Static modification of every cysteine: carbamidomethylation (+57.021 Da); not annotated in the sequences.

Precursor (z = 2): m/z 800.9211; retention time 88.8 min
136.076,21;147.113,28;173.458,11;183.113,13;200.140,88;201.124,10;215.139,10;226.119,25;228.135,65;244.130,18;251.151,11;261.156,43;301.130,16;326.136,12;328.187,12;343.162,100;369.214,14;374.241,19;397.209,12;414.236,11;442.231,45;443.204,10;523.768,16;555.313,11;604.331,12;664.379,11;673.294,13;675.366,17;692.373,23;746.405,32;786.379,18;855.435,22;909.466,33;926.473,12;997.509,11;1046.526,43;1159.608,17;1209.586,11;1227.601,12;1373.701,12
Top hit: NIDVIHYAATELNK 99%
Mods: none
Chemical formula: C71H113N19O23
Mass error: +1.2 ppm
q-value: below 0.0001
Precursor neutral mass: 1599.828 Da
Residues the ladder does not order: N1-I2, T10-E11
Marked peaks: imm Y at 136.076; y1 at 147.113; a2 at 200.140; b2 at 228.135; y2-NH3 at 244.130; internal-IH at 251.151; y2 at 261.156; internal-HY at 301.130; b3-NH3 at 326.136; internal-IDV at 328.187; b3 at 343.162; y3 at 374.241; a4 at 414.236; b4 at 442.231; internal-HYAA at 443.204; y9++ at 523.768; b5 at 555.313; y5 at 604.331; a6 at 664.379; y6 at 675.366; b6 at 692.373; y7 at 746.405; b7 at 855.435; y8 at 909.466; b8 at 926.473; b9 at 997.509; y9 at 1046.526; y10 at 1159.608; b11-H2O at 1209.586; b11 at 1227.601; y12 at 1373.701

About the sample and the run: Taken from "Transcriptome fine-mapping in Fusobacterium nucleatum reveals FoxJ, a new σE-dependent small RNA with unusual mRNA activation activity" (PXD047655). The sample comes from Fusobacterium nucleatum subsp. nucleatum ATCC 23726. The sample: strain: ATCC 23726; material: cells; genome: NZ_CP028109.1. Digestion protease: trypsin. Tandem mass spectra were obtained on Orbitrap Fusion by means of HCD fragmentation.